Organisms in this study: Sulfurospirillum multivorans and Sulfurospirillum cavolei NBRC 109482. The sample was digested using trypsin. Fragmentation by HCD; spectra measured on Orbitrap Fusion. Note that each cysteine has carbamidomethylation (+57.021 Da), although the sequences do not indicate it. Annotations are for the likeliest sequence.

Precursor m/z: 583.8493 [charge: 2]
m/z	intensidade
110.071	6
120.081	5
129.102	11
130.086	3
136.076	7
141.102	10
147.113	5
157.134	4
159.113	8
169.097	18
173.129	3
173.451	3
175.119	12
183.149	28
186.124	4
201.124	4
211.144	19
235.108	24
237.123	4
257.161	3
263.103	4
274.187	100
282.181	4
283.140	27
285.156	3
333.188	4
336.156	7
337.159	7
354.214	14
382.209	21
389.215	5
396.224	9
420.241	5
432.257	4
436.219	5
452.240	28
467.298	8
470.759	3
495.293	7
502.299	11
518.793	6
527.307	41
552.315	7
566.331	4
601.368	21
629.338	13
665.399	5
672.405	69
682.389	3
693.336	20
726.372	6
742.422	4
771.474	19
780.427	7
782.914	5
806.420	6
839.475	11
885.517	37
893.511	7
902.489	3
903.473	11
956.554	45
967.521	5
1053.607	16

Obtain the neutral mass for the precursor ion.
Evaluating 2 × (m/z − 1.00728) gives 1165.684 Da.

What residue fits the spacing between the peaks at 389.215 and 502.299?
Taking the difference yields 113.084, in agreement with leucine or isoleucine (L/I), residue mass 113.084.

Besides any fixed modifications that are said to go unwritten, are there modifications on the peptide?
No, none.

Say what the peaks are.
175.119 [y1] | 274.187 [y2] | 389.215 [y3] | 502.299 [y4] | 601.368 [y5] | 672.405 [y6] | 771.474 [y7] | 885.517 [y8] | 956.554 [y9] | 1053.607 [y10] | 527.307 [y10^2+] | 211.144 [b2] | 282.181 [b3] | 396.224 [b4] | 495.293 [b5] | 566.331 [b6] | 665.399 [b7] | 893.511 [b9] | 257.161 [y2-NH3] | 518.793 [y10-NH3^2+] | 183.149 [a2] | 467.298 [a5] | 141.102 [int PA-CO] | 169.097 [int PA] | 283.140 [int PAN] | 285.156 [int ANV] | 382.209 [int PANV] | 552.315 [int PANVAV]

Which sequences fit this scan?
IPANVAVIDVR
Confidence: 0.99
Not ruled out: nothing close